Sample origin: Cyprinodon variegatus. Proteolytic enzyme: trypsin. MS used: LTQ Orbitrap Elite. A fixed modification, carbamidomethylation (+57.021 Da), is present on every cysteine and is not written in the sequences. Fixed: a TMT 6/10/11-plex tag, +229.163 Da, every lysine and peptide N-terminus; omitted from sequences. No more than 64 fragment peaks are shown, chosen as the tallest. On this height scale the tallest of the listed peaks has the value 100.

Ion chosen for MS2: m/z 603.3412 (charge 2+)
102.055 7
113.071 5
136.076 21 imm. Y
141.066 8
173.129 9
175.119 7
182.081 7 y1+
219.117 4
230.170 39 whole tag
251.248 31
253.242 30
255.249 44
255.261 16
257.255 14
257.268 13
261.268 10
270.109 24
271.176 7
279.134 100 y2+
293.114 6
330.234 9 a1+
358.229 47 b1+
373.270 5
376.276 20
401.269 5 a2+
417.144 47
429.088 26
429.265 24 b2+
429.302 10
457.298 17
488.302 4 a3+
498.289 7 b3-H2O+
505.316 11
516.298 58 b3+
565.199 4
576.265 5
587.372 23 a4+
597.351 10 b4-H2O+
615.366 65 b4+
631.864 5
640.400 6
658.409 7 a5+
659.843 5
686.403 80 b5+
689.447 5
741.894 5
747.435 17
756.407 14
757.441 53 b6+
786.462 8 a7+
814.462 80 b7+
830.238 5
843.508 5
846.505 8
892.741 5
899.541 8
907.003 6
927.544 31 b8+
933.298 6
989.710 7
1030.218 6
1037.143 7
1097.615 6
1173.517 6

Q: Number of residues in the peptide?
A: Residues: 10.

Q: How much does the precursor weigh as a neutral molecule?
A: 1204.668 Da, obtained as 2 × (m/z − 1.00728).

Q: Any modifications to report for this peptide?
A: No reportable modification.

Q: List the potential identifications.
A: QASVAAGIPY
Chance of being right: 0.99